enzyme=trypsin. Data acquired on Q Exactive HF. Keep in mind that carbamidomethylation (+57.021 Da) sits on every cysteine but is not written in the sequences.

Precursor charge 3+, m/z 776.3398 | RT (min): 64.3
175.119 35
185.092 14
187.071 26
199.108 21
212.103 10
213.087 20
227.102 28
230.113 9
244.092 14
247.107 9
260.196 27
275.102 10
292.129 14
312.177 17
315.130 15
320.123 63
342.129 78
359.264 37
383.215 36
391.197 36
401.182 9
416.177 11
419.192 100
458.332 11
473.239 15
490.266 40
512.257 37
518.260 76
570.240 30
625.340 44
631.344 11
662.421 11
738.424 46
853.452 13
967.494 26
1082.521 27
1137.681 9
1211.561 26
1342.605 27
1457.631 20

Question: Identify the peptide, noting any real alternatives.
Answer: ADQTPEDLDMEDNDIIEAHR (high, 99%)

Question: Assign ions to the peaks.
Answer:
175.119 → y1 +R
312.177 → y2 +H
383.215 → y3 +A
512.257 → y4 +E
625.340 → y5 +I
738.424 → y6 +I
853.452 → y7 +D
967.494 → y8 +N
1082.521 → y9 +D
1211.561 → y10 +E
1342.605 → y11 +M
1457.631 → y12 +D
187.071 → b2 +AD
315.130 → b3 +Q
416.177 → b4 +T
342.129 → internal-PED
570.240 → internal-PEDLD

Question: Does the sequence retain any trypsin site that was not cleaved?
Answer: None present.

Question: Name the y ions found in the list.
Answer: y1, y2, y3, y4, y5, y6, y7, y8, y9, y10, y11 and y12.